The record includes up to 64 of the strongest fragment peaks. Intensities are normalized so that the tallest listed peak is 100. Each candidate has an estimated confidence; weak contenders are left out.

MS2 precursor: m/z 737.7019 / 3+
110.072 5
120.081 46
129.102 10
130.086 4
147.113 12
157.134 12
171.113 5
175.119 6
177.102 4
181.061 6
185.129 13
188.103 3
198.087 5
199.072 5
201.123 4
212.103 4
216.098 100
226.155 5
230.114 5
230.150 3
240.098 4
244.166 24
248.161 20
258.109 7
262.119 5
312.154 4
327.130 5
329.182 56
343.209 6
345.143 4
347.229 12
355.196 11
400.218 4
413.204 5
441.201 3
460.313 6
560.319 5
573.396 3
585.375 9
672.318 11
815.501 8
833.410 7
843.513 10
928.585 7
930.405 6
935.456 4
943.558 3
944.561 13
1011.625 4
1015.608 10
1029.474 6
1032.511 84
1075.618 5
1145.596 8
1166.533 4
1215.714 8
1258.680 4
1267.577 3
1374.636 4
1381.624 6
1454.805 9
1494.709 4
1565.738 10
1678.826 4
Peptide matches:
  LGFNTIAINTHVEEPSDEPK [high]
Modifications: none | Precursor error: -0.7 ppm | Explained intensity: 34% | From protein: Ribonuclease P protein subunit p30 (LOC118268496, A0A2H1WQR8) | Residues: 28-47 | Taxon: Spodoptera frugiperda | Neutral mass: 2210.084 Da
Ion assignments:
110.072 → imm(H)
120.081 → imm(F)
129.102 → y1-H2O
130.086 → y1-NH3
147.113 → y1
171.113 → b2
226.155 → y2-H2O
244.166 → y2
329.182 → internal-NTI
355.196 → y3-H2O
400.218 → internal-NTIA
672.318 → y6
930.405 → y8
1029.474 → y9
1166.533 → y10
1267.577 → y11
1381.624 → y12
1494.709 → y13
1565.738 → y14
1678.826 → y15

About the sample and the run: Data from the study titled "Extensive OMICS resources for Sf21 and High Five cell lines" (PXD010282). Species in the dataset: Spodoptera frugiperda and Trichoplusia ni. Protease: trypsin. Fragment m/z values are singly charged equivalents where a charge could be assigned, and as recorded otherwise.